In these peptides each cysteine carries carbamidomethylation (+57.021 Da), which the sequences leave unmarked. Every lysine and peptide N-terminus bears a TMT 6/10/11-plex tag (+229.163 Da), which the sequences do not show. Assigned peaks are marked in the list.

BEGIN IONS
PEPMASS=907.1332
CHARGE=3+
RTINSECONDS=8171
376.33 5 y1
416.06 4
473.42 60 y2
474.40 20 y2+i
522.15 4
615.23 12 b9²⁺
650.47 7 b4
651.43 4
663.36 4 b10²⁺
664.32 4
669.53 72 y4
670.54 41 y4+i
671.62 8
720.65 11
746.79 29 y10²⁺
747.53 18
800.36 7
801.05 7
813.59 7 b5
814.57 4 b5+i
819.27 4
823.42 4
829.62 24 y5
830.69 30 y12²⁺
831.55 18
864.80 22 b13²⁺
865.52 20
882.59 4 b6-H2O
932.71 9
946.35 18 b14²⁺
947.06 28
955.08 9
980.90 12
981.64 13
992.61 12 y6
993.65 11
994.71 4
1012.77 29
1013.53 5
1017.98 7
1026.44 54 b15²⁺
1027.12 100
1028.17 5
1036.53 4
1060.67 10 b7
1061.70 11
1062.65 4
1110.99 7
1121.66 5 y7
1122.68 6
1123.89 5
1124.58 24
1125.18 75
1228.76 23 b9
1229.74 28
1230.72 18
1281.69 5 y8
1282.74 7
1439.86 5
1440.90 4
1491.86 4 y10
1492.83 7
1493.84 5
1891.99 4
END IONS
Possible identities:
* GHLLYSCPAPLCEYCPVPK | 0.99
PTMs: only the fixed ones; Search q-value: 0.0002; Protein: Zinc finger CCHC domain-containing protein 7 (ZCCHC7, Q8N3Z6); Protein's organism: Homo sapiens; Neutral mass: 2718.378 Da; Residues whose order the peaks leave open: G1-L4, S6-C7, P8-A9, P16-V17

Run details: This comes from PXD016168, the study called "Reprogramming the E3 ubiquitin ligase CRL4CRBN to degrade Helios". Sample: Homo sapiens. Conditions of this sample: run type: fraction series; strain: Jurkat; material: cells; health: T-cell acute lymphoblastic leukemia cell line; time: 4 hours; tmt channels: vehicle (DMSO) x3, ALV1 1 µM, ALV2 1 µM; fraction: 18. Cleaved with trypsin. Instrument = Orbitrap Fusion Lumos; fragmentation = CID. Expect fragment mass errors of up to 0.5 m/z.